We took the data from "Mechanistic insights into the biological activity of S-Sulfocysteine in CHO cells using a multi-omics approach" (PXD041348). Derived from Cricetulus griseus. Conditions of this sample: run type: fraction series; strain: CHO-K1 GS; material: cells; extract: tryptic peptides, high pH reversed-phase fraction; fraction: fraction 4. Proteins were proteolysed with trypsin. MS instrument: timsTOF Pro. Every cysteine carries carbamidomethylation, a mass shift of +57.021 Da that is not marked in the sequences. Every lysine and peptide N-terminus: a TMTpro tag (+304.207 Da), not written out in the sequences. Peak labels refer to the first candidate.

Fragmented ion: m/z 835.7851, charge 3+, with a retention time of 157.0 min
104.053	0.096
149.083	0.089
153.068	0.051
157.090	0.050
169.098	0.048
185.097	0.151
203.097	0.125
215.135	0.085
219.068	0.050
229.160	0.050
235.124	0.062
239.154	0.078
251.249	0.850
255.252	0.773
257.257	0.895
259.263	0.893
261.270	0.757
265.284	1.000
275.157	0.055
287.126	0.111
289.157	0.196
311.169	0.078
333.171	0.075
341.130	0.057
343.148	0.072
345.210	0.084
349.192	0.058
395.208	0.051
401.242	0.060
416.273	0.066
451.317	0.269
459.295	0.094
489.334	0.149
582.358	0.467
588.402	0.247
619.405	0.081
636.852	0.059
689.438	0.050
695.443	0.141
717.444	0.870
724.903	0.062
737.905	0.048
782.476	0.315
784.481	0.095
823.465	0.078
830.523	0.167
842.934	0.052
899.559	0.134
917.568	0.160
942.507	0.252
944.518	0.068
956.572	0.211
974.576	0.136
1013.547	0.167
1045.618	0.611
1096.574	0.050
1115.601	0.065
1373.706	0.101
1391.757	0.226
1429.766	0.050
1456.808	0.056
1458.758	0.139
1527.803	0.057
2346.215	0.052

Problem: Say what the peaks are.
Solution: 104.053 (imm M), 451.317 (y1+), 489.334 (b2+), 582.358 (y2+), 588.402 (b3+), 695.443 (y3+), 717.444 (b4+), 782.476 (y4+), 830.523 (b5+), 899.559 (b6-H2O+), 917.568 (b6+), 942.507 (y5+), 956.572 (b7-H2O+), 974.576 (b7+), 1013.547 (y6+), 1045.618 (b8+), 1096.574 (y7-H2O+), 1391.757 (b11+)

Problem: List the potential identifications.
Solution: ALVELSGAMNTTACSLMK [99%]

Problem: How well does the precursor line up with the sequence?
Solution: Against the calculated m/z of 835.7839, the error is +1.5 ppm.

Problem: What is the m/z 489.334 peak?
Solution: m/z 489.334 corresponds to b2+, i.e. the first 2 residues (AL), charge 1+.

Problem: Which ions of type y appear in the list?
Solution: y1, y2, y3, y4, y5 and y6.

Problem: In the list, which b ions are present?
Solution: b2, b3, b4, b5, b6, b7, b8 and b11.